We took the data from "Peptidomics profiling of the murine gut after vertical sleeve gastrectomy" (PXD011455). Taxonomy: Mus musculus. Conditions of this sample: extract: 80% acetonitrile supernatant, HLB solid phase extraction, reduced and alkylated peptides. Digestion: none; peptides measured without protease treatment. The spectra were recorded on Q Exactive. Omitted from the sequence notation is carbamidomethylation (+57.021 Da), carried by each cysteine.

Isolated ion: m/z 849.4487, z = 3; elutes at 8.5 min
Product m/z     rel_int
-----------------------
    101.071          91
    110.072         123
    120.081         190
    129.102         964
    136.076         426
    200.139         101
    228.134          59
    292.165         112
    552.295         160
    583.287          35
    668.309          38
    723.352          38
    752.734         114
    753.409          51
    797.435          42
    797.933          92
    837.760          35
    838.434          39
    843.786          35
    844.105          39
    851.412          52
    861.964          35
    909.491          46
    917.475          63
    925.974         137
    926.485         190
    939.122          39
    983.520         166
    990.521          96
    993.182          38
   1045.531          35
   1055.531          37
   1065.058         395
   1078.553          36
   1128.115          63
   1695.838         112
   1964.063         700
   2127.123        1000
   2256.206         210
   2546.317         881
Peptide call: GAYKYIQELWRKKQSDVMRF
Confidence: 0.90
Monoisotopic mass: 2545.3264 Da; Explained intensity: 44%; Cleavages seen: 7 of 19; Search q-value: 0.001; Precursor neutral mass: 2545.324 Da; Order taken from the database: G1-Y3, L9-D16, V17-F20
Interpreted peaks:
y4	552.295
y12^2+	797.435
y13^2+ +E	861.964
y14^2+ +Q	925.974
y15 +I	1964.063
y16 +Y	2127.123
y17^2+ +K	1128.115
b5	583.287
y14-NH3^2+	917.475
y16-NH3^2+	1055.531
a2	101.071
parent-NH3^3+	843.786
internal YK	292.165
F immonium	120.081
Y immonium	136.076